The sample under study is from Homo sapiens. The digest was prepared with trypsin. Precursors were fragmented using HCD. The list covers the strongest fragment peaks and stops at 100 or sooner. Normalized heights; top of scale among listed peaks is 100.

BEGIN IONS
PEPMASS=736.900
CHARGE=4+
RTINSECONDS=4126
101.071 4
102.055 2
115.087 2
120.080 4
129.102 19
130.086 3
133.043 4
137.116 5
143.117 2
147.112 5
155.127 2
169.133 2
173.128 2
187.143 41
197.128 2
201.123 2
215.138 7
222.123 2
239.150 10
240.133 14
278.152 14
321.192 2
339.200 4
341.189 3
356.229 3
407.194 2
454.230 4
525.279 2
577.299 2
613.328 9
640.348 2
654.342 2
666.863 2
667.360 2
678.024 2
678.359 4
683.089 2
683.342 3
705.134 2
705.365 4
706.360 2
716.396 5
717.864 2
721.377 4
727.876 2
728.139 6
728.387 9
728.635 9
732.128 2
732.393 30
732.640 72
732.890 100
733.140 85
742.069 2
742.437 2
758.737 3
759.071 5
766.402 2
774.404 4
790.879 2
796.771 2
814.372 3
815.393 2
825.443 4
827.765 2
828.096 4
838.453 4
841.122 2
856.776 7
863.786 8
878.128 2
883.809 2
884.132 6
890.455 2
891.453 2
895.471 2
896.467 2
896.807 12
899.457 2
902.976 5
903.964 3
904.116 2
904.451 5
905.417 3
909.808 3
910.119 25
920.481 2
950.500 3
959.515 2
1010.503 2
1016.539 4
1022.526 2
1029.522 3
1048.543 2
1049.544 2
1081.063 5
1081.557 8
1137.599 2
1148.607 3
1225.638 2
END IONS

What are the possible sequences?
QKVDSLLENLEKIEKEQSKQAVEMK - 90%

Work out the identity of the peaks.
y1 (147.112), y2 (278.152), y3 (407.194), y5 (577.299), y6 (705.365), y8 (920.481), y9 (1048.543), y12^2 (717.864), y13^2 (774.404), y14^2 (838.453), y15^2 (902.976), y16^2 (959.515), y17^2 (1016.539), y17^3 (678.024), y18^2 (1081.063), y19^2 (1137.599), y19^3 (758.737), y21^3 (825.443), y22^3 (863.786), y23^3 (896.807), b3 (356.229), y1-H2O (129.102), y1-NH3 (130.086), b2-H2O (239.150), b2-NH3 (240.133), b2-H2O^2 (120.080), b3-NH3 (339.200), b4-NH3 (454.230), b6-NH3 (654.342), b8-NH3 (896.467), b9-NH3 (1010.503), a1 (101.071), precursor-H2O^4 (732.393), precursor-NH3^4 (732.640), imm. E (102.055), y17^3 isotope (678.359), precursor-NH3^4 isotope (732.890), precursor-NH3^4 2nd isotope (733.140), y19^3 isotope (759.071), y18^2 isotope (1081.557)

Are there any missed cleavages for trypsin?
Yes: after K2, K12, K15 and K19 (4 in all).